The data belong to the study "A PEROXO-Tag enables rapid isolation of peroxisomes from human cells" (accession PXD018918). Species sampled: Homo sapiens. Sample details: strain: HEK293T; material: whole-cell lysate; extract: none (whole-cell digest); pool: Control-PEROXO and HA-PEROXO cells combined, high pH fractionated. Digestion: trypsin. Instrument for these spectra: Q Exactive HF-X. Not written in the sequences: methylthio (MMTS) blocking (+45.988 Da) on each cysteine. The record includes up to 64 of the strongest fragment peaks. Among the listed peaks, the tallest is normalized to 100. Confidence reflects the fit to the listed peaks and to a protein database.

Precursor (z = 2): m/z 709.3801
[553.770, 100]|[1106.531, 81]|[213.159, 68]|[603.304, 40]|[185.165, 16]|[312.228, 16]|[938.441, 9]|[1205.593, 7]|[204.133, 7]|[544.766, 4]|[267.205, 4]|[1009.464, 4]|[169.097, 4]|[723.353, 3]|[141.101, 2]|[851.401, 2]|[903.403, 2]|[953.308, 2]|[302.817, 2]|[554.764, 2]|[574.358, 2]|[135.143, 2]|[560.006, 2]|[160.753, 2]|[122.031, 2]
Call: LVVPASQCGSLIGK 0.99
Modified residues: only the fixed ones | Chemical formula: C61H108N16O18S2 | Calculated monoisotopic mass: 1416.7469 Da | Mass error: -0.9 ppm | Share of listed intensity explained: 95% | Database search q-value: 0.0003 | Order not shown by the fragments: L1-V2, G9-I12, G13-K14
Peak identities:
204.133: y2+
574.358: y6+
723.353: y7+
851.401: y8+
938.441: y9+
1009.464: y10+
1106.531: y11+
553.770: y11++
1205.593: y12+
603.304: y12++
213.159: b2+
312.228: b3+
544.766: y11-H2O++
185.165: a2+
141.101: internal-PA-CO
169.097: internal-PA